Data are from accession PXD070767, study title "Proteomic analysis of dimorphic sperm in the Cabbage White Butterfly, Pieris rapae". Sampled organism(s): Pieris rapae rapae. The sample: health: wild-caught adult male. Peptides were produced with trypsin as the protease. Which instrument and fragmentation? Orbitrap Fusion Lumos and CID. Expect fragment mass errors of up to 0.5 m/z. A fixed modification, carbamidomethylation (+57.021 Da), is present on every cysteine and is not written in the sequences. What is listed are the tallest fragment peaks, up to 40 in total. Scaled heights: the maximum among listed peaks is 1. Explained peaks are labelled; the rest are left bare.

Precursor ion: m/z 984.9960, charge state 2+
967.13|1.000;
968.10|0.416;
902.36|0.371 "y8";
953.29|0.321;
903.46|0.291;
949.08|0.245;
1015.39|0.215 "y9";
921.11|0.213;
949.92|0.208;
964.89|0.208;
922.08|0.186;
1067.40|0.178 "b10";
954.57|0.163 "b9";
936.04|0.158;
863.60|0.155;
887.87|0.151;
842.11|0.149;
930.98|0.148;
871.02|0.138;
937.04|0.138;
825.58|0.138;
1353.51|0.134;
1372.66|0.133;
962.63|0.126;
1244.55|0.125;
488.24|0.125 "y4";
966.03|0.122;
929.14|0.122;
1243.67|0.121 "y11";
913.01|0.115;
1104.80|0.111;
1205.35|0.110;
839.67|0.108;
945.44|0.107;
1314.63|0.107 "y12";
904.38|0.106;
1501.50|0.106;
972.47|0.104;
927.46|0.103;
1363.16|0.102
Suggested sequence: GYFTEGADLLDSVLDVVR (0.90)
Modified residues: none
Monoisotopic mass: 1967.9840 Da
Intensity explained: 17%
Bonds covered: 5 of 17
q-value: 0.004
Observed mass: 1967.977 Da
Stretches of unproven order: G1-G6, D8-L9, D11-L14, D15-R18